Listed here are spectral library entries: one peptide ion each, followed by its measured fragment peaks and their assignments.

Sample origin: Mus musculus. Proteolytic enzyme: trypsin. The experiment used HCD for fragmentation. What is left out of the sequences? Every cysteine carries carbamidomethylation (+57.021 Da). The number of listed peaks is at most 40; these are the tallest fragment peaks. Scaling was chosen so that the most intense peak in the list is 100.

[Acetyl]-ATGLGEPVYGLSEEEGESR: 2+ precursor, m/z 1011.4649
- 110.072[5]
- 129.102[4]
- 171.150[5]
- 197.092[5] b2-H2O
- 197.129[6] PV internal
- 254.114[31] b3-H2O
- 262.152[8] y2
- 272.124[45] b3
- 305.659[12]
- 329.183[5] TGLG internal
- 385.208[26] b4
- 430.547[4]
- 442.230[20] b5
- 448.215[7] y4
- 458.226[4]
- 506.236[5]
- 922.375[20] y8
- 1092.476[35] y10
- 1255.547[27] y11
- 1261.592[4]
- 1451.666[100] y13
- 1637.742[7] y15
Certainty: 0.99

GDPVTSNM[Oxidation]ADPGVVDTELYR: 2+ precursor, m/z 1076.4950
- 113.418[3]
- 169.134[18] PV-CO internal
- 175.119[11] y1
- 197.129[6] PV internal
- 203.611[3]
- 226.617[3]
- 270.108[12] b3
- 298.175[5] PVT internal
- 338.181[6] y2
- 341.182[5]
- 384.186[3]
- 451.264[4] y3
- 470.224[3] b5
- 515.227[3]
- 671.347[3]
- 681.357[16] y5
- 796.389[8] y6
- 832.350[10]
- 895.453[16] y7
- 990.976[3]
- 994.525[3] y8
- 1148.594[100] y10
- 1263.621[11] y11
- 1334.660[11] y12
- 1417.698[3] y13-CH4SO
- 1506.763[49]
- 1618.769[4] y15-CH4SO
- 1683.780[4]
- 1719.823[4] y16-CH4SO
Certainty: 0.99

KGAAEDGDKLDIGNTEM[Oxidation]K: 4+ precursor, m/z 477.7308
- 100.465[8]
- 101.072[11]
- 116.234[7]
- 119.431[7]
- 129.103[100] y1-H2O
- 201.124[13]
- 226.301[9]
- 230.150[15] y2-CH4SO
- 257.161[9] b3
- 294.148[33] y2
- 305.682[10]
- 328.198[35] b4
- 341.183[11]
- 405.180[9] y3-H2O
- 423.192[11] y3
- 457.242[10] b5
- 460.243[12] y4-CH4SO
- 524.239[38] y4
- 541.758[9] b11-H2O²⁺
- 550.764[75] b11²⁺
- 557.258[9]
- 572.270[8] b6
- 614.280[15]
- 631.304[13] y11-H2O²⁺
- 678.279[9] y6-NH3
- 744.318[38] b8
- 761.344[30]
- 872.405[14] b9
Certainty: 0.99